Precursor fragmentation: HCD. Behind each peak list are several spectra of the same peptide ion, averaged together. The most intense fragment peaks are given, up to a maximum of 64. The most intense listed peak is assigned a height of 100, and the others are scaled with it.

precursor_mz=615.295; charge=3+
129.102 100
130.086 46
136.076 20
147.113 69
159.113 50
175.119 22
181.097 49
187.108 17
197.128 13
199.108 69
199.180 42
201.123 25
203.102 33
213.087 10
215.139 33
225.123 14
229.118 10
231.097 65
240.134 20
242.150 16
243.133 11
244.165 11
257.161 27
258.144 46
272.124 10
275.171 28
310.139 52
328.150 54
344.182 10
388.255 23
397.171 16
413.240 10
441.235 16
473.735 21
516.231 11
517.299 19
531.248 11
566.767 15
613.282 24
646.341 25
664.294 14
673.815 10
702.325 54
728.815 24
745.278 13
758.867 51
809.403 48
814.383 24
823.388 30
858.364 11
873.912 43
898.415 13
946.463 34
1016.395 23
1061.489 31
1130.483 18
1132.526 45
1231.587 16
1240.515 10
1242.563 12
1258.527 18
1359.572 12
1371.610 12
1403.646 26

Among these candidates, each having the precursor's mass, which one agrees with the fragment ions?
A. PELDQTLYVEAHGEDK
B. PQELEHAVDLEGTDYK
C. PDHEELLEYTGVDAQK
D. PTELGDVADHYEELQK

D: PTELGDVADHYEELQK. Matching the b and y ions to the spectrum gives 3 for A, 4 for B, 5 for C and 26 for D.

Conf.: 0.99
Marked peaks: 147.113 y(1), 275.171 y(2), 388.255 y(3), 517.299 y(4), 646.341 y(5), 809.403 y(6), 946.463 y(7), 473.735 y(7)(2+), 1061.489 y(8), 531.248 y(8)(2+), 1132.526 y(9), 566.767 y(9)(2+), 1231.587 y(10), 673.815 y(11)(2+), 1403.646 y(12), 702.325 y(12)(2+), 758.867 y(13)(2+), 823.388 y(14)(2+), 873.912 y(15)(2+), 199.108 b(2), 328.150 b(3), 441.235 b(4), 613.282 b(6), 898.415 b(9), 664.294 b(12)(2+), 728.815 b(13)(2+), 129.102 y(1)-H2O, 130.086 y(1)-NH3, 257.161 y(2)-H2O, 258.144 y(2)-NH3, 814.383 y(14)-H2O(2+), 181.097 b(2)-H2O, 310.139 b(3)-H2O, 413.240 a(4), 203.102 internal-TE-CO, 213.087 internal-TE-H2O, 215.139 internal-EL-CO, 225.123 internal-EL-H2O, 231.097 internal-TE, 242.150 internal-LQ, 243.133 internal-EL, 272.124 internal-GDV, 344.182 internal-TEL, 136.076 Y immonium